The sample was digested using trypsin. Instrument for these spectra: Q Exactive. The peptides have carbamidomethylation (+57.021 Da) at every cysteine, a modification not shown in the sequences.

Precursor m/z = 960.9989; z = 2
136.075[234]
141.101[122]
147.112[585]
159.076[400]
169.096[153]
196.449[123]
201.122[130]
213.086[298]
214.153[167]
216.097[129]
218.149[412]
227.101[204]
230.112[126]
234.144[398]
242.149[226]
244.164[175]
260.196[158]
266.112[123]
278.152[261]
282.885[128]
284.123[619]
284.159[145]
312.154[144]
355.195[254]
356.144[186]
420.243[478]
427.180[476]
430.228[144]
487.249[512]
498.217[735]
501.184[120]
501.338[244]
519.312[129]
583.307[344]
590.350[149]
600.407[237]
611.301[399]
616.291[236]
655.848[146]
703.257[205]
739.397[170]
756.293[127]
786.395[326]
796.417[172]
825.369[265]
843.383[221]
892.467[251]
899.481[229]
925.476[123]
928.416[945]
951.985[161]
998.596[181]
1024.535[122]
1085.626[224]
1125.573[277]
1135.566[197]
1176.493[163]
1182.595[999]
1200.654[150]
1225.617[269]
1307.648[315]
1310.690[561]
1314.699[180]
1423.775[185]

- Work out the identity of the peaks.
  141.101: a2; 147.112: y1; 169.096: b2; 201.122: y2-NH3; 213.086: internal PD; 218.149: y2; 227.101: internal PE; 266.112: b3-H2O; 284.123: b3; 312.154: internal PDV; 427.180: internal PDVD; 430.228: y4; 487.249: y5; 498.217: b5; 583.307: a6; 611.301: b6; 616.291: y6; 655.848: y13²⁺; 739.397: b7; 786.395: y8; 796.417: b8; 899.481: y9; 925.476: y18²⁺; 951.985: precursor-H2O²⁺; 1125.573: y11; 1182.595: y12; 1310.690: y13; 1423.775: y14

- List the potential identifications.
    APDVDIKGPEIGIEGPDAK (confidence 0.99)

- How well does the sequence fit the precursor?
  The mass error is -0.4 ppm, as the calculated m/z is 960.9993.

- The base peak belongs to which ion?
  Peak m/z 1182.595 -> y12: the last 12 residues (GPEIGIEGPDAK), charge 1+.

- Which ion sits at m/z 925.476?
  The ion observed at m/z 925.476 is y18²⁺. It represents the last 18 residues (PDVDIKGPEIGIEGPDAK), charge 2+.